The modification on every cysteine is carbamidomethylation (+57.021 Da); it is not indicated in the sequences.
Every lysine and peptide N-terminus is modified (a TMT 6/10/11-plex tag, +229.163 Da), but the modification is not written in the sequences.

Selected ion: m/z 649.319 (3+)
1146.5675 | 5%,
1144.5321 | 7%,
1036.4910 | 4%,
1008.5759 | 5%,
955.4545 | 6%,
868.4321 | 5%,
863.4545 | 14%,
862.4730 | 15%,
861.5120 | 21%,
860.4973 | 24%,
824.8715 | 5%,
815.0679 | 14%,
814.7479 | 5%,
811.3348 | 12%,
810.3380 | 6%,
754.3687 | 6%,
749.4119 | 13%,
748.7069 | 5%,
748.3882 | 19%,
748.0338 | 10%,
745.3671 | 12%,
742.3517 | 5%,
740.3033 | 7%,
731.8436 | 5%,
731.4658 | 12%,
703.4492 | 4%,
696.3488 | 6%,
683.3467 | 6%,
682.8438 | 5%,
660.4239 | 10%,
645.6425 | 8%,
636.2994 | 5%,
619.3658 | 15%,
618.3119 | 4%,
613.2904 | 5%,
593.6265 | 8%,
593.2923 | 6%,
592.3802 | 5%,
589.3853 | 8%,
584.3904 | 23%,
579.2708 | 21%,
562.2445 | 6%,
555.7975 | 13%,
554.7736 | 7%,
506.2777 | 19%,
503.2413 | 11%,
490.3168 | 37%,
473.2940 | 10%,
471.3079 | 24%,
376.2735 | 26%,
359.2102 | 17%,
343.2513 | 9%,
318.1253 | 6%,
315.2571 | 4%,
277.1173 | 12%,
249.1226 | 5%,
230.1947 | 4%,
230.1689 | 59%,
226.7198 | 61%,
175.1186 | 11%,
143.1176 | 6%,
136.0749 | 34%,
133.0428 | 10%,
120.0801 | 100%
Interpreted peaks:
imm. F	120.0801
intact tag	230.1689
b2	471.3079
b5	860.4973
b3	584.3904
b5 iso1	861.5120
y4	579.2708
b4	731.4658
y1	175.1186
imm. C(cam)	133.0428
b1	343.2513
y6	810.3380
y2-NH3	318.1253
y4-NH3	562.2445
a1	315.2571
First choice: LQLFEFEACPFCR
Probability correct: 0.99
PTMs: only the fixed ones
Calculated mass: 1944.9429 Da
Explained intensity: 38%

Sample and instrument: The sample was prepared from Arabidopsis thaliana. Enzyme: trypsin. Instrument and fragmentation method: Q Exactive, HCD.